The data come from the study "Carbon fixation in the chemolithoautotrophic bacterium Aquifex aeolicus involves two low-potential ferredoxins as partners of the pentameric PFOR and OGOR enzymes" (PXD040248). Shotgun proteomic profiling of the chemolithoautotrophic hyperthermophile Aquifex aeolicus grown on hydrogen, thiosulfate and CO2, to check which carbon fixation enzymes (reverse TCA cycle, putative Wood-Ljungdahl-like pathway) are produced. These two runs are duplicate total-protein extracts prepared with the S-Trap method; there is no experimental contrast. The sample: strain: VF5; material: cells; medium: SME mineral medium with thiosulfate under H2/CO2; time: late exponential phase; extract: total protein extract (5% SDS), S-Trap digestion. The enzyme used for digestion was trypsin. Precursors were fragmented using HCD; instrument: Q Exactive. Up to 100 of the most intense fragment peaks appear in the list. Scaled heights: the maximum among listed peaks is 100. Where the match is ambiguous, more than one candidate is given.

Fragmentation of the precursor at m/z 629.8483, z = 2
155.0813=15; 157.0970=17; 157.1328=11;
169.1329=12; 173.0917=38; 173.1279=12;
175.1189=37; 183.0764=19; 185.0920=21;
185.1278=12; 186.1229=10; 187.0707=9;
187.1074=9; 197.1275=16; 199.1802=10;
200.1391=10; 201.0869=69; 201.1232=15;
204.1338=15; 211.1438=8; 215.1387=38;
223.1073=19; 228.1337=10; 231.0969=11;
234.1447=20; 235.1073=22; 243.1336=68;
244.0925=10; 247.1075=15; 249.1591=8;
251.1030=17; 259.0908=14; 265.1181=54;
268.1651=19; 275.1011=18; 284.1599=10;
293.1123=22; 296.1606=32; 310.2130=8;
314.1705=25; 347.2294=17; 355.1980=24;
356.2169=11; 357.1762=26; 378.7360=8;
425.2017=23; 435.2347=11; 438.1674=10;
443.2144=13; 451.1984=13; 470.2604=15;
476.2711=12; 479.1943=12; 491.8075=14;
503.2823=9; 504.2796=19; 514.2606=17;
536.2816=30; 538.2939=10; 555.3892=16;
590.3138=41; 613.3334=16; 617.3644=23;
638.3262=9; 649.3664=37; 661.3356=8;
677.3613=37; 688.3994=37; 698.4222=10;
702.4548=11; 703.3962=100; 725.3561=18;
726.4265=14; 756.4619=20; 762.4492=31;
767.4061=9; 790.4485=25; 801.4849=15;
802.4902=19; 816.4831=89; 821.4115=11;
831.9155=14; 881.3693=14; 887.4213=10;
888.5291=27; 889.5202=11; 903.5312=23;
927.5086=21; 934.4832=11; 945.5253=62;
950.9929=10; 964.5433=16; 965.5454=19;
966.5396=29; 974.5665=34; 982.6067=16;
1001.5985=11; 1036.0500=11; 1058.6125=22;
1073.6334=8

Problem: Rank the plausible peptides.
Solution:
- EALEILNEISK [99%]

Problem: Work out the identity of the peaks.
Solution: 173.0917 a2, 183.0764 b2-H2O, 201.0869 b2, 234.1447 y2, 296.1606 b3-H2O, 314.1705 b3, 347.2294 y3, 356.2169 int LEI, 357.1762 int LNE, 425.2017 b4-H2O, 443.2144 b4, 470.2604 int EILN, 476.2711 y4, 590.3138 y5, 703.3962 y6, 816.4831 y7, 927.5086 y8-H2O, 945.5253 y8, 1058.6125 y9
Likely interfering peptide: EYYLAITLDR, charge 2, m/z 628.83; its peaks: 175.1189 y1, 293.1123 b2, 504.2796 y4, 617.3644 y5, 688.3994 y6, 801.4849 y7, 964.5433 y8